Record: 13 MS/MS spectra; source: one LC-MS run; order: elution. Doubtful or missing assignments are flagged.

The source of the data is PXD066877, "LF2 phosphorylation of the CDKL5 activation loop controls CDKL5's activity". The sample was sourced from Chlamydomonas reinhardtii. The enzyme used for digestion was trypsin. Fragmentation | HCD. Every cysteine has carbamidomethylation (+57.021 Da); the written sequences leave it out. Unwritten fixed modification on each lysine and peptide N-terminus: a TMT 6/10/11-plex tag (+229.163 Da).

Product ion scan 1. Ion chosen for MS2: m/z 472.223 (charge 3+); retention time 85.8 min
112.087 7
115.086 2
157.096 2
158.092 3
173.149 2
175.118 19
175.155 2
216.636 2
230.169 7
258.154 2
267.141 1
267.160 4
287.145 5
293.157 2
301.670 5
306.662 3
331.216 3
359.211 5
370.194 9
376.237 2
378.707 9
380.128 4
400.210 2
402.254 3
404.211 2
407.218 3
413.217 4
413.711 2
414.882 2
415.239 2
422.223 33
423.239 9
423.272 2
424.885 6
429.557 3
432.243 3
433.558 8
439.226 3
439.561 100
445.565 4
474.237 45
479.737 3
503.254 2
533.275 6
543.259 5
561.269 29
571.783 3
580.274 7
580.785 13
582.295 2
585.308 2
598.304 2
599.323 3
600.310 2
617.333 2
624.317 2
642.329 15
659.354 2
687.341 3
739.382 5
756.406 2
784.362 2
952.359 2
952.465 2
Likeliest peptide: EDSPGS[+79.9663]TTRR
Chance of being right: 0.70
Could also be: EDSPGST[+79.9663]TRR 0.30
The site of the modification is ambiguous.
Organism: Chlamydomonas reinhardtii
Fragment annotation for the leading candidate:
112.087  imm. R-NH3
158.092  y1-NH3+
175.118  y1+
216.636  y3++
230.169  cleaved tag
258.154  y4-H2O++
267.160  y4++
301.670  y5-H3PO4++
331.216  y2+
359.211  b1+
378.707  y7-H3PO4++
415.239  y3-NH3+
422.223  y8-H3PO4++
439.561  parent-H3PO4+++
474.237  b2+
479.737  y9-H3PO4++
533.275  a3+
543.259  b3-H2O+
561.269  b3+
571.783  b9-H3PO4++
659.354  y6-H3PO4+
756.406  y7-H3PO4+
784.362  b6-H3PO4+

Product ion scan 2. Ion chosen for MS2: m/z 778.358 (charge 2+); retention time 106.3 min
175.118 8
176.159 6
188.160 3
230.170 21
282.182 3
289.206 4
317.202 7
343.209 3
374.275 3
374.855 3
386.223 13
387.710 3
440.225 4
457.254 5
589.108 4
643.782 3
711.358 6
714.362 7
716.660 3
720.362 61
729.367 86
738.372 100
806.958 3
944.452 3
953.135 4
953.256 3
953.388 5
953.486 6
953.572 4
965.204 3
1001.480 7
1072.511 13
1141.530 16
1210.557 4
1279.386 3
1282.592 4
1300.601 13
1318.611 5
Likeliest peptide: SS[+79.9663]AGGSGSGAAGGPAR
Chance of being right: 0.90
Organism: Chlamydomonas reinhardtii
Order not shown by the fragments: G5-A11, P14-A15
Fragment annotation:
175.118  y1+
230.170  cleaved tag
289.206  a1+
317.202  b1+
343.209  y3+
386.223  b2-H3PO4+
440.225  y5-NH3+
457.254  y5+
729.367  parent-H3PO4++
944.452  y12+
1001.480  y13+
1072.511  y14+
1141.530  y15-H3PO4+

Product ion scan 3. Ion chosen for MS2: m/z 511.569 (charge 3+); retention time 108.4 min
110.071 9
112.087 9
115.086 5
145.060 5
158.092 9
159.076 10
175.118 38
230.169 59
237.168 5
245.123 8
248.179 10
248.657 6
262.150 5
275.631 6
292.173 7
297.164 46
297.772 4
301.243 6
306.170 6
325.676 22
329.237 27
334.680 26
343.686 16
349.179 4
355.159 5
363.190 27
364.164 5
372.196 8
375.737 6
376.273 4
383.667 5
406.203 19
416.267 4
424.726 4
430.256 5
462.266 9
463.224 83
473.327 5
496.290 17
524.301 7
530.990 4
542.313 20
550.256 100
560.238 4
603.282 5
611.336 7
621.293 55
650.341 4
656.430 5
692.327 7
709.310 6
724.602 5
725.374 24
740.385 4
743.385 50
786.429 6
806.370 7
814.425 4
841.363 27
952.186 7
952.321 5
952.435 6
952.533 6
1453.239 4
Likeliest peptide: VSS[+79.9663]GSGGAASGGSSR
Chance of being right: 0.90
Could also be: VSSGS[+79.9663]GGAASGGSSR 0.05
The site of the modification is ambiguous.
Organism: Chlamydomonas reinhardtii
Order not shown by the fragments: S3-S5
Fragment annotation for the leading candidate:
112.087  imm. R-NH3
145.060  internal GS
158.092  y1-NH3+
159.076  internal AS
175.118  y1+
230.169  cleaved tag
245.123  y2-NH3+
262.150  y2+
275.631  y6++
301.243  a1+
329.237  b1+
349.179  y3+
406.203  y4+
416.267  b2+
463.224  y5+
542.313  b4-H3PO4+
550.256  y6+
603.282  y7-H2O+
621.293  y7+
692.327  y8+
709.310  b5-H2O+
743.385  b7-H3PO4+
806.370  y10+
814.425  b8-H3PO4+
841.363  b7+

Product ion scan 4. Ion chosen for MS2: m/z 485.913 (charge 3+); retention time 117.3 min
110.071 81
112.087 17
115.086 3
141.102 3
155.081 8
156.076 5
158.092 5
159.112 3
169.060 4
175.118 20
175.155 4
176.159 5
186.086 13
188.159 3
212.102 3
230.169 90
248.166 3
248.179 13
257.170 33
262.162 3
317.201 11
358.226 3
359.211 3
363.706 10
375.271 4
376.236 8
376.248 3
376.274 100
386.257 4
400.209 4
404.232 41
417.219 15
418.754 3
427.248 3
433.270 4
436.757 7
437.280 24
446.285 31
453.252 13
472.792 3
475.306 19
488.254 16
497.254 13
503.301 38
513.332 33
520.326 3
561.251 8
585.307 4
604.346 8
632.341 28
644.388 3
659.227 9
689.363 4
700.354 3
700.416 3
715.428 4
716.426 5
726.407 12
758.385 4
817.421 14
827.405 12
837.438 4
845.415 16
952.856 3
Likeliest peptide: SSVEGS[+79.9663]SHK
Chance of being right: 0.75
Could also be: SSVEGSS[+79.9663]HK 0.25
The site of the modification is ambiguous.
Organism: Chlamydomonas reinhardtii
Fragment annotation for the leading candidate:
110.071  imm. H
230.169  cleaved tag
257.170  y2++
317.201  b1+
363.706  y5-H3PO4++
376.236  a2+
376.274  y1+
404.232  b2+
453.252  parent-H3PO4+++
475.306  a3+
503.301  b3+
513.332  y2+
604.346  a4+
632.341  b4+
689.363  b5+
726.407  y5-H3PO4+
758.385  b6-H3PO4+
845.415  b7-H3PO4+

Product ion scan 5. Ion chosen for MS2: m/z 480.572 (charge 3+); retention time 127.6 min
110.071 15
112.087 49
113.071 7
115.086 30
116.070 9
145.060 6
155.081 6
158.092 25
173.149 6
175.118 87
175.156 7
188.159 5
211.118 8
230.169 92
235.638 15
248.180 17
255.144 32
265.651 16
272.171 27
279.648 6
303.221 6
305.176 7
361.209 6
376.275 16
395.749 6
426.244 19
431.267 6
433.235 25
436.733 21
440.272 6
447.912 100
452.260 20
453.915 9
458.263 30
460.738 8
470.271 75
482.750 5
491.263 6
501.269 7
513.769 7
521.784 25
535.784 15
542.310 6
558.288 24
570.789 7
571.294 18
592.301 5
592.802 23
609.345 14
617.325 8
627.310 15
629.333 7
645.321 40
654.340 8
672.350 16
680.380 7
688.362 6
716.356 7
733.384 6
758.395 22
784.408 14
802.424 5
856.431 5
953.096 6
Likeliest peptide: MGT[+79.9663]GSARPTPR
Chance of being right: 0.70
Could also be: MGTGS[+79.9663]ARPTPR 0.30
The site of the modification is ambiguous.
Organism: Chlamydomonas reinhardtii
Fragment annotation for the leading candidate:
112.087  imm. R-NH3
145.060  internal GS
158.092  y1-NH3+
175.118  y1+
230.169  cleaved tag
235.638  y4++
255.144  y2-NH3+
272.171  y2+
305.176  y5-NH3++
361.209  b1+
426.244  internal ARPT
436.733  b7-H3PO4++
447.912  parent-H3PO4+++
452.260  y4-H2O+
470.271  y4+
491.263  y10-H3PO4++
501.269  b3-H3PO4+
535.784  b9-H3PO4++
558.288  b4-H3PO4+
609.345  y5-NH3+
645.321  b5-H3PO4+
680.380  y6-NH3+
716.356  b6-H3PO4+

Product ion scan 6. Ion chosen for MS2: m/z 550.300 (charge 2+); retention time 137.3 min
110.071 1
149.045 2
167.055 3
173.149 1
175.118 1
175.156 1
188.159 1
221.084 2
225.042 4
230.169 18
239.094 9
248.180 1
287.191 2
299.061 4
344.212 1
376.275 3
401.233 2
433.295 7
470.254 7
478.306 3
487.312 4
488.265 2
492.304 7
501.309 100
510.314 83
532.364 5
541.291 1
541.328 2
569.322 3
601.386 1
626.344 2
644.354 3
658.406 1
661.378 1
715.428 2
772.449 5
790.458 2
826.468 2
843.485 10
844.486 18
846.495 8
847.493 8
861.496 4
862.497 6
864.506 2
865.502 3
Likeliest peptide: GGGS[+79.9663]VGK
Chance of being right: 0.99
Organism: Chlamydomonas reinhardtii
Order not shown by the fragments: none
Fragment annotation:
230.169  cleaved tag
287.191  b1+
344.212  b2+
376.275  y1+
401.233  b3+
433.295  y2+
470.254  b4-H3PO4+
501.309  parent-H3PO4++
532.364  y3+
541.291  parent-H2O++
569.322  b5-H3PO4+
601.386  y4-H3PO4+
626.344  b6-H3PO4+
658.406  y5-H3PO4+
715.428  y6-H3PO4+

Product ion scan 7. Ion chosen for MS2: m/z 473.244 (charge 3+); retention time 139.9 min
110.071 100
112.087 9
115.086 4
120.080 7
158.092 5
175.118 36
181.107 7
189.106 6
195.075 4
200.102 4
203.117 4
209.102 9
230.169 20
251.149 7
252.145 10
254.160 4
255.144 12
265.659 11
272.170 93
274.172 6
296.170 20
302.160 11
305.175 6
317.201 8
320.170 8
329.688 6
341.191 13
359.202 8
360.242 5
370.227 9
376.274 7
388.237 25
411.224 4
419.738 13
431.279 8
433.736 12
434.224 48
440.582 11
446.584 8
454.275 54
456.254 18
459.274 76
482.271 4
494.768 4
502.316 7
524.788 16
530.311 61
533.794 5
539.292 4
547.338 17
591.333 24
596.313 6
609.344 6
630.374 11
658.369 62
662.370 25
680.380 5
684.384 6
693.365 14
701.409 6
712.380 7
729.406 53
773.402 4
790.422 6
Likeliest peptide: SAAAQAHLS[+79.9663]PR
Chance of being right: 0.99
Organism: Chlamydomonas reinhardtii
Order not shown by the fragments: L8-S9
Fragment annotation:
110.071  imm. H
112.087  imm. R-NH3
158.092  y1-NH3+
175.118  y1+
181.107  internal AH-CO
200.102  internal AQ
209.102  internal AH
230.169  cleaved tag
251.149  internal HL
254.160  y2-H2O+
255.144  y2-NH3+
272.170  y2+
296.170  y5-H3PO4++
317.201  b1+
341.191  y3-H3PO4+
360.242  a2+
370.227  b2-H2O+
388.237  b2+
431.279  a3+
433.736  b7++
440.582  parent-H3PO4+++
454.275  y4-H3PO4+
459.274  b3+
502.316  a4+
524.788  b9-H3PO4++
530.311  b4+
591.333  y5-H3PO4+
630.374  a5+
658.369  b5+
662.370  y6-H3PO4+
701.409  a6+
712.380  b6-NH3+
729.406  b6+
790.422  y7-H3PO4+

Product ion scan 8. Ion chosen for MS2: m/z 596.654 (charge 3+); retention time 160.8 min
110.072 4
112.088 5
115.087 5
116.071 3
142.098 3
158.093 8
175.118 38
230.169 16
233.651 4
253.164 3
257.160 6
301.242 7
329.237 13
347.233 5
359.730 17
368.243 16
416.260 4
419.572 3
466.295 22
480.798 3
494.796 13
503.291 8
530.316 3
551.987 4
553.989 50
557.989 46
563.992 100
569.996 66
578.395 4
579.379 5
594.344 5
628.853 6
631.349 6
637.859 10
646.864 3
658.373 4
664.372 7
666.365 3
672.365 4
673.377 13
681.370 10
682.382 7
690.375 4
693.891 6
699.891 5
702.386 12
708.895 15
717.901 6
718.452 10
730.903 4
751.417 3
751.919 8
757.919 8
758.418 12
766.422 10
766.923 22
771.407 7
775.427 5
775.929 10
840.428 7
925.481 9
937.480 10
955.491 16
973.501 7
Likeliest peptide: VHLRPSS[+79.9663]AQSAAVR
Chance of being right: 0.95
Organism: Chlamydomonas reinhardtii
Order not shown by the fragments: P5-S7, A11-V13
Fragment annotation:
110.072  imm. H
112.088  imm. R-NH3
158.093  y1-NH3+
175.118  y1+
230.169  cleaved tag
233.651  b2++
257.160  y2-NH3+
301.242  a1+
329.237  b1+
359.730  b4-NH3++
368.243  b4++
416.260  y4+
466.295  b2+
494.796  b7-H3PO4++
503.291  y5+
530.316  b8-H3PO4++
563.992  parent-H3PO4+++
579.379  b3+
594.344  b9-H3PO4++
631.349  y6+
637.859  b10-H3PO4++
673.377  b11-H3PO4++
681.370  y13-H3PO4++
702.386  y7+
708.895  b12-H3PO4++
718.452  b4-NH3+
771.407  y8-H3PO4+
955.491  y10-H3PO4+

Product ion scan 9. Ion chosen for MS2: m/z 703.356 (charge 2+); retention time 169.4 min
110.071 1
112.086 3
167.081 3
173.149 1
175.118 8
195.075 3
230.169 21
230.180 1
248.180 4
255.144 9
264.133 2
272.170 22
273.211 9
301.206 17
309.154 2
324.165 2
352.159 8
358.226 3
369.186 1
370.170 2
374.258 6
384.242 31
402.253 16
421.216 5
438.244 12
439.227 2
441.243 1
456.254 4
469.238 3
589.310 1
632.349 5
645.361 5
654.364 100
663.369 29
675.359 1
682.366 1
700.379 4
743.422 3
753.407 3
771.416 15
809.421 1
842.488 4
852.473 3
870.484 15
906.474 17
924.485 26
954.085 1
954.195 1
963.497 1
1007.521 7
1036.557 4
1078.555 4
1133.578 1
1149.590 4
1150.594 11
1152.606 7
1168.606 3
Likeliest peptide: ATPGGSAVPS[+79.9663]PR
Chance of being right: 0.99
Organism: Chlamydomonas reinhardtii
Order not shown by the fragments: P3-S6, P9-S10
Fragment annotation:
112.086  imm. R-NH3
175.118  y1+
230.169  cleaved tag
255.144  y2-NH3+
272.170  y2+
273.211  a1+
301.206  b1+
370.170  internal PGGSA
374.258  a2+
384.242  b2-H2O+
402.253  b2+
438.244  y4-H3PO4+
469.238  internal PGGSAV
654.364  parent-H3PO4++
682.366  b6-H2O+
700.379  b6+
743.422  a7+
753.407  b7-H2O+
771.416  b7+
809.421  y9-H3PO4+
842.488  a8+
852.473  b8-H2O+
870.484  b8+
906.474  y10-H3PO4+
1007.521  y11-H3PO4+
1036.557  b10-H3PO4+

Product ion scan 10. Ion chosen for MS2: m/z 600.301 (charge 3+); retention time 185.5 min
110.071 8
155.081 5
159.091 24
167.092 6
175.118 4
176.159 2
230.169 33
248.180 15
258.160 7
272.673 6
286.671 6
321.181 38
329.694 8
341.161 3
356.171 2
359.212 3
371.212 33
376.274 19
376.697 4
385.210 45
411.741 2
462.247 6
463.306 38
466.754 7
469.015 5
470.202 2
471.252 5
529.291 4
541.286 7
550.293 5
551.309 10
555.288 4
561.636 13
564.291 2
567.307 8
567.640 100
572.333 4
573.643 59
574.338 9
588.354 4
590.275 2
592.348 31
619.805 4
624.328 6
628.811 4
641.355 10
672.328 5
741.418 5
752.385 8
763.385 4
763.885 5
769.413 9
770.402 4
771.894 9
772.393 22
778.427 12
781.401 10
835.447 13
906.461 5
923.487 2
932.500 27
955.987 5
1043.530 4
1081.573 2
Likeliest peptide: ERGS[+79.9663]QPGWESK
Chance of being right: 0.99
Order not shown by the fragments: S4-Q5
Fragment annotation:
155.081  internal PG
159.091  imm. W
230.169  cleaved tag
258.160  b2++
286.671  b3++
321.181  b4-H3PO4++
341.161  internal PGW
359.212  b1+
376.274  y1+
385.210  b5-H3PO4++
462.247  b7-H3PO4++
463.306  y2+
466.754  y6++
470.202  internal PGWE
555.288  b8-H3PO4++
567.640  parent-H3PO4+++
572.333  b3+
574.338  y3-H2O+
592.348  y3+
619.805  b9-H3PO4++
641.355  b4-H3PO4+
769.413  b5-H3PO4+
778.427  y4+
835.447  y5+
923.487  b7-H3PO4+
932.500  y6+
1043.530  y7-NH3+

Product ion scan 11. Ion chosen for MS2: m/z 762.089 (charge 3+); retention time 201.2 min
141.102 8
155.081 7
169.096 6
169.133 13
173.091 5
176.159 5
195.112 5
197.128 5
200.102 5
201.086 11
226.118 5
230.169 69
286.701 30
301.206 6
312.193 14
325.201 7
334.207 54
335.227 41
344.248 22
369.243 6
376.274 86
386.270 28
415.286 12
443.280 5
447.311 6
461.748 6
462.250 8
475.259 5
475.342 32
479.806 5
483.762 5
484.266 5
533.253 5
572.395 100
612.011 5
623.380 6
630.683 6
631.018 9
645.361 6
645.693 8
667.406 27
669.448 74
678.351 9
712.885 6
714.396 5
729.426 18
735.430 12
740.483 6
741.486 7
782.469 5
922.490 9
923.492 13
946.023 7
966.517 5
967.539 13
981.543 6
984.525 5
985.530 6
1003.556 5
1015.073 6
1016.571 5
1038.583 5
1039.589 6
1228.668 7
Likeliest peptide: AAAASKPEASGGS[+79.9663]LTAK
Chance of being right: 0.30
Could also be: AAAASKPEASGGSLT[+79.9663]AK 0.30; AAAASKPEAS[+79.9663]GGSLTAK 0.25
The site of the modification is ambiguous.
Organism: Chlamydomonas reinhardtii
Fragment annotation for the leading candidate:
230.169  cleaved tag
301.206  b1+
344.248  a2+
376.274  y1+
415.286  a3+
443.280  b3+
447.311  y2+
479.806  b6++
729.426  parent-H3PO4+++
1228.668  y11-H3PO4+

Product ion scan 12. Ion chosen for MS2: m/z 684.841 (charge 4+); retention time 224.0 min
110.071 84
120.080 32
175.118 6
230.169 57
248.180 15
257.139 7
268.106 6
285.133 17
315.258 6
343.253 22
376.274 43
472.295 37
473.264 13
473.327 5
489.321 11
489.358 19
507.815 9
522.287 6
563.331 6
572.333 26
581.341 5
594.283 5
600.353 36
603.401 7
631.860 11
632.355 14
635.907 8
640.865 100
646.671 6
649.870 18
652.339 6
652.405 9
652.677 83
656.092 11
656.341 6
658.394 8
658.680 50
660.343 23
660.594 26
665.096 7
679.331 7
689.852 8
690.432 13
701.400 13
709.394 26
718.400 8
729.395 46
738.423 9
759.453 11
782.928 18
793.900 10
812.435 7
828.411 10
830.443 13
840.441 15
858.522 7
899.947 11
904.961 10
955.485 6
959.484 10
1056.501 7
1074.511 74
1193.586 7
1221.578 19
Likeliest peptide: LEQETEDFHHERVS[+79.9663]SNLK
Chance of being right: 0.95
Organism: Chlamydomonas reinhardtii
Order not shown by the fragments: H10-R12, V13-S14
Fragment annotation:
110.071  imm. H
120.080  imm. F
230.169  cleaved tag
257.139  internal FH-CO
285.133  internal FH
315.258  a1+
343.253  b1+
376.274  y1+
472.295  b2+
489.358  y2+
507.815  y7-H3PO4++
572.333  y8-H3PO4++
594.283  b12+++
600.353  b3+
603.401  y3+
640.865  y9-H3PO4++
660.343  parent-H3PO4++++
660.594  parent-H3PO4++++ M+1
689.852  y9++
690.432  y4+
701.400  a4+
709.394  y10-H3PO4++
729.395  b4+
759.453  y5-H3PO4+
782.928  y11-H3PO4++
812.435  b5-H2O+
830.443  b5+
840.441  y12-H3PO4++
858.522  y6-H3PO4+
904.961  y13-H3PO4++
955.485  y14-H3PO4++
959.484  b6+
1056.501  b7-H2O+
1074.511  b7+
1193.586  a8+
1221.578  b8+

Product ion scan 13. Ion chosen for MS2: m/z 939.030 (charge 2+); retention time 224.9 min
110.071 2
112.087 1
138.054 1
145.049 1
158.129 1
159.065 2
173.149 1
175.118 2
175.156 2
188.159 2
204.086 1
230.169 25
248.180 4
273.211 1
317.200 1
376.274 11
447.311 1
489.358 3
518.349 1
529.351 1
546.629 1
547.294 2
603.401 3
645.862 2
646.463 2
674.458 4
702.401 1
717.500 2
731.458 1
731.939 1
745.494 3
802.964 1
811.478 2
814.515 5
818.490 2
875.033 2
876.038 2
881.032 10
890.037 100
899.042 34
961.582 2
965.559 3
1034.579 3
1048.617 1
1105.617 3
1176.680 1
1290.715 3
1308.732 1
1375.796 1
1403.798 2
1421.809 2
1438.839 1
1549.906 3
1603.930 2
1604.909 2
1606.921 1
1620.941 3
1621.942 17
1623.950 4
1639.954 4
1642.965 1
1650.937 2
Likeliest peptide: SKAS[+79.9663]FSQNLK
Chance of being right: 0.99
Organism: Chlamydomonas reinhardtii
Order not shown by the fragments: none
Fragment annotation:
230.169  cleaved tag
317.200  b1+
376.274  y1+
489.358  y2+
603.401  y3+
645.862  b8-H3PO4++
646.463  a2+
674.458  b2+
702.401  b9-H3PO4++
717.500  a3+
731.458  y4+
731.939  y9-H3PO4++
745.494  b3+
814.515  b4-H3PO4+
818.490  y5+
890.037  parent-H3PO4++
961.582  b5-H3PO4+
965.559  y6+
1034.579  y7-H3PO4+
1048.617  b6-H3PO4+
1105.617  y8-H3PO4+
1176.680  b7-H3PO4+
1290.715  b8-H3PO4+
1403.798  b9-H3PO4+